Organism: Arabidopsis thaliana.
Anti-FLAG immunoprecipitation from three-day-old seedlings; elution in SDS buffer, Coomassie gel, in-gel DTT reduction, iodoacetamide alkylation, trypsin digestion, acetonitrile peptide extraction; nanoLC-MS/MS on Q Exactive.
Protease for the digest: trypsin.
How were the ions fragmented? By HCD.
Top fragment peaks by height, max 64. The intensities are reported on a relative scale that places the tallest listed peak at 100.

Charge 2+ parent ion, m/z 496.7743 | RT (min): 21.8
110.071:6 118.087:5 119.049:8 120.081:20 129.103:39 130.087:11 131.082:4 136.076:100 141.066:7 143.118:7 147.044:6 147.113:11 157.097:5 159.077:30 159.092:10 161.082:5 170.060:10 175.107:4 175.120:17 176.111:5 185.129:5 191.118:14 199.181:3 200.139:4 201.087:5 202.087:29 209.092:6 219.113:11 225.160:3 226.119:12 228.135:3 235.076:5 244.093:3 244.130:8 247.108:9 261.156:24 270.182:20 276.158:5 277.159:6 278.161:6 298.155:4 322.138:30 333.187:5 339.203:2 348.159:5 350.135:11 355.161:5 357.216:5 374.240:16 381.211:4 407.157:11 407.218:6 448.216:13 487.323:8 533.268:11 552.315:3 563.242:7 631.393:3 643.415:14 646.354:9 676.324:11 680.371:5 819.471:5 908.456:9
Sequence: [Carbamidomethyl]-YEGVILNK - 50%; alternatively YE[Carbamidomethyl]GVILNK - 25%
Measured neutral mass: 991.534 Da
Labelled peaks (top candidate): 129.103 is y1-H2O; 130.087 is y1-NH3; 136.076 is Imm-Y; 147.113 is y1; 244.130 is y2-NH3; 261.156 is y2; 270.182 is int(GVI); 322.138 is a2; 350.135 is b2; 357.216 is y3-NH3; 374.240 is y3; 407.157 is b3; 487.323 is y4; 643.415 is y6